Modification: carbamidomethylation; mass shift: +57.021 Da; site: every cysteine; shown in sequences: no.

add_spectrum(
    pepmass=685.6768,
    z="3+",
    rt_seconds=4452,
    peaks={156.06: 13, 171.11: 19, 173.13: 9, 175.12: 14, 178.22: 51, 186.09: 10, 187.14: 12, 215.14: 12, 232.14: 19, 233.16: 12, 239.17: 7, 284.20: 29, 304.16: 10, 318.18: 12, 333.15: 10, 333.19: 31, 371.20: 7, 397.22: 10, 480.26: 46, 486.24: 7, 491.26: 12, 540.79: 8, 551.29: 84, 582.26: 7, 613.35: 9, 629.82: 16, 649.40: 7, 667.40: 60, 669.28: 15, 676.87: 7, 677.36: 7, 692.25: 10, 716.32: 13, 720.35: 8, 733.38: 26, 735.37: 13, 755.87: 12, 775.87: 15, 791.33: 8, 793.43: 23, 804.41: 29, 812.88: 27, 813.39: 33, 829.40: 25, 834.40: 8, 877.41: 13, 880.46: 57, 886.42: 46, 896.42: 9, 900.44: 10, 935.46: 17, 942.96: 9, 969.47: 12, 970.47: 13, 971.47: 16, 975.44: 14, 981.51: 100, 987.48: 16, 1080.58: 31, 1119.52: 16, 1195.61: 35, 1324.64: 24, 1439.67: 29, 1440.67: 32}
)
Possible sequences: {"IGIFGQDEDVTSK(+114.04)AFTGR": 0.99}
Modifications: a diglycine remnant of ubiquitin on K13
Molecular formula: C89H139N25O31
Theoretical neutral mass: 2054.0069 Da
Protein match: Sarcoplasmic/endoplasmic reticulum calcium ATPase 2 (ATP2A2, P16615)
Protein positions: 638-655
Species: Homo sapiens
Peak labels: 171.11 = b_2 | 175.12 = y_1 | 186.09 = internal GQ | 232.14 = y_2 | 284.20 = b_3 | 318.18 = internal GIF | 333.19 = y_3 | 397.22 = y_6^2 | 480.26 = y_4 | 491.26 = y_8^2 | 540.79 = y_9^2 | 551.29 = y_5 | 720.35 = y_12^2 | 793.43 = y_6 | 812.88 = y_14^2 | 813.39 = y_14^2 M+1 | 877.41 = y_15-H2O^2 | 880.46 = y_7 | 886.42 = y_15^2 | 942.96 = y_16^2 | 971.47 = y_17^2 | 975.44 = b_9 | 981.51 = y_8 | 1080.58 = y_9 | 1195.61 = y_10 | 1324.64 = y_11 | 1439.67 = y_12 | 1440.67 = y_12 M+1

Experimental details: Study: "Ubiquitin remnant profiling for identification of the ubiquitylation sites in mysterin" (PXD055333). The analysed material came from Homo sapiens. The sample: strain: HEK293T; material: cells; genotype: mysterin RING finger and ATPase mutant (H4014N/K2426A/K2775A) overexpression; extract: K-ε-GG ubiquitin remnant peptide enrichment. Enzyme used for proteolysis: trypsin. Instrument = Orbitrap Fusion Lumos; fragmentation = HCD.